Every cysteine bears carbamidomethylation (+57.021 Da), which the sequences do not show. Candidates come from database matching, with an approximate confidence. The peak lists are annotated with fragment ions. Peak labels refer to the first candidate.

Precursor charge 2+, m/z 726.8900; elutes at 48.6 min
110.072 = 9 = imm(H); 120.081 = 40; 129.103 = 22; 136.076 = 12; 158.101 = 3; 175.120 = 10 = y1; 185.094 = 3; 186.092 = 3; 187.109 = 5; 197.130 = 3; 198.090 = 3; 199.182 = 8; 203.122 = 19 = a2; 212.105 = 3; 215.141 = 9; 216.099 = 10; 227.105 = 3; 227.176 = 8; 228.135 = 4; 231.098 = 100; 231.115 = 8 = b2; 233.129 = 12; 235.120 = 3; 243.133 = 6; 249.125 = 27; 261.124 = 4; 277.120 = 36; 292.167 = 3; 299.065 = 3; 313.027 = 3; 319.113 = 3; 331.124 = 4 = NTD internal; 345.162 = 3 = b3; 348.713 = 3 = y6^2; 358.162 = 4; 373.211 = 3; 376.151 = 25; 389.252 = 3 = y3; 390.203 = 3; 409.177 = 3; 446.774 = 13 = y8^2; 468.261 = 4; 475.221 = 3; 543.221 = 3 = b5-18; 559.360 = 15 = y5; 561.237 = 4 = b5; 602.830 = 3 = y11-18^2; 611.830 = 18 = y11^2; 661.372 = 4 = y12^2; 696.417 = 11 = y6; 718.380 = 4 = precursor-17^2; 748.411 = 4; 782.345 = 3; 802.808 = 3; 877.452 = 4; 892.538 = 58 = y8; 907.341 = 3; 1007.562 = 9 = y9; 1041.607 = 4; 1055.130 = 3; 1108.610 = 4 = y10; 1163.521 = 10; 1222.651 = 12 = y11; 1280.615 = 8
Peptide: MVNTDPVHGLLTR
ID confidence: very strong
Chemical formula: C62H105N19O19S
Share of listed intensity explained: 33%
Bonds covered: 9 of 12
From protein: KN motif and ankyrin repeat domain-containing protein 4 (KANK4, Q5T7N3)
Location: 413-425
Organism: Homo sapiens
Observed mass: 1451.765 Da
Order taken from the database: P6-V7, G9-L10, L11-T12

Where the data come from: Species of origin: Homo sapiens. The peptide ions were fragmented by HCD.